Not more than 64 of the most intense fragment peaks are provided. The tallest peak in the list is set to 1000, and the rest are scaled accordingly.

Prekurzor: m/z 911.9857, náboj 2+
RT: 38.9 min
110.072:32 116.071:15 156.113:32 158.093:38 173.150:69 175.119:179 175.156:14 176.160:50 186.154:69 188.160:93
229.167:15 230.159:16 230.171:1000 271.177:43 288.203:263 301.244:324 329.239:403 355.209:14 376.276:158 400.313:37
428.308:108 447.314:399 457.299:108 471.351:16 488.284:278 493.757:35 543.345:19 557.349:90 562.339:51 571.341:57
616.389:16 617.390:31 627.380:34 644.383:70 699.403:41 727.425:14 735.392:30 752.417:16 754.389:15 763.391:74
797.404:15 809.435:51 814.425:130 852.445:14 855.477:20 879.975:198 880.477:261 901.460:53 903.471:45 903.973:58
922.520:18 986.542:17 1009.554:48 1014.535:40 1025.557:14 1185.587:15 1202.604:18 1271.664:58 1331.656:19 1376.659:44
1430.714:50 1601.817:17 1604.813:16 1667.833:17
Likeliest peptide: (tmt)-VQNQDSLGW(kyn)DAK(tmt)
Confidence in the match: 0.90
Mods: a TMT 6/10/11-plex tag on the N-terminus, oxidation to kynurenine on W9 and a TMT 6/10/11-plex tag on K12 | Elemental formula: C73[13C]8H129N19[15N]2O26 | Error: -3.2 ppm | Explained intensity: 56% | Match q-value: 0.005 | Protein: Iron-sulfur clusters transporter ABCB7, mitochondrial (Abcb7, Q61102) | Position in protein: 712-723
Peak assignments:
- tag ion, 230.171
- a1, 301.244
- b1, 329.239
- y1, 376.276
- y2, 447.314
- b2, 457.299
- a3, 543.345
- y3, 562.339
- b3, 571.341
- b4, 699.403
- y4-NH3, 735.392
- y4, 752.417
- b5-NH3, 797.404
- y5, 809.435
- b5, 814.425
- b6, 901.460
- prec-NH3(2+), 903.471
- prec-NH3(2+) iso1, 903.973
- y6, 922.520
- a7, 986.542
- y7, 1009.554
- b7, 1014.535
- b10, 1376.659

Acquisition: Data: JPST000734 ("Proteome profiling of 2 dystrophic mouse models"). The biological material was derived from Mus musculus. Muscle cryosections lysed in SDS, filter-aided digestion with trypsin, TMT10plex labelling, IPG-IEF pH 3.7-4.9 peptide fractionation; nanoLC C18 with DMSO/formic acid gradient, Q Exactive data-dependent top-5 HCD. The sample: strain: C57BL/6 background; material: tibialis anterior muscle; health: mixed: healthy and Duchenne muscular dystrophy models; multiplexed genotypes: wild type, mdx, mdx52 (3 mice each); fraction: IEF fraction 29. Proteolytic enzyme: trypsin. The mass spectrometer used was Q Exactive, with HCD as the fragmentation method.